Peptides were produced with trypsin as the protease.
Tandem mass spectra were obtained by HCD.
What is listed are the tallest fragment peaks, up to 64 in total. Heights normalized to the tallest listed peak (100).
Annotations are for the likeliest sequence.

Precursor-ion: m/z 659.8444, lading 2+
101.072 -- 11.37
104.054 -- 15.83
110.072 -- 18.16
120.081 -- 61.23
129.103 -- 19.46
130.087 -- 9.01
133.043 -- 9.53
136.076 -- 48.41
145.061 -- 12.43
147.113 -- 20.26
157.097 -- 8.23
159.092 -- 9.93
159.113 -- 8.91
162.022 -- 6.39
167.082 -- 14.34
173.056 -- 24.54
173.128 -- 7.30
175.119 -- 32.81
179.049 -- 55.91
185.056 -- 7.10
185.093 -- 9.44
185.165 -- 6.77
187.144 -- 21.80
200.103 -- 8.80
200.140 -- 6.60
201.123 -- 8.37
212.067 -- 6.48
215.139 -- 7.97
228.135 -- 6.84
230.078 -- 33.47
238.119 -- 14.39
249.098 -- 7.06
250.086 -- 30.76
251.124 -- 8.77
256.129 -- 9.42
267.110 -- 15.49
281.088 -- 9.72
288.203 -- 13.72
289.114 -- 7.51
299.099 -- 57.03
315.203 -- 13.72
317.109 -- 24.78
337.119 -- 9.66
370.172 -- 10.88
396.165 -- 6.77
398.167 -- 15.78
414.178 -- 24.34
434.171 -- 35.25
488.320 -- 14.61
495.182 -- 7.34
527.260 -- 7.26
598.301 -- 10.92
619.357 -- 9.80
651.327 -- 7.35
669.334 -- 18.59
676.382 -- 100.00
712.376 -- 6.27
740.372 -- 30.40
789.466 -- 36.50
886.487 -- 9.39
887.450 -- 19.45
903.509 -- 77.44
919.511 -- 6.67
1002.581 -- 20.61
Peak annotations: 104.054 = immonium M | 145.061 = a2 | 173.056 = b2 | 173.128 = internal TV-CO | 175.119 = y1 | 200.140 = internal NL-CO | 201.123 = internal TV | 212.067 = b3-H2O | 228.135 = internal NL | 230.078 = b3 | 288.203 = y2 | 289.114 = a4 | 299.099 = b4-H2O | 317.109 = b4 | 398.167 = b5-H2O | 488.320 = y4 | 619.357 = y5 | 651.327 = parent-NH3 2+ | 676.382 = y6 | 789.466 = y7 | 886.487 = y8-NH3 | 903.509 = y8 | 1002.581 = y9
Best candidate: DGGSVNLGMTVIR
Est. probability: 99%
Next best: none
Modified residues: none; Chemical formula: C54H95N17O19S; Precursor error: +2.4 ppm; Backbone bonds with an ion: 10 of 12; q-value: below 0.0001; Precursor neutral mass: 1317.674 Da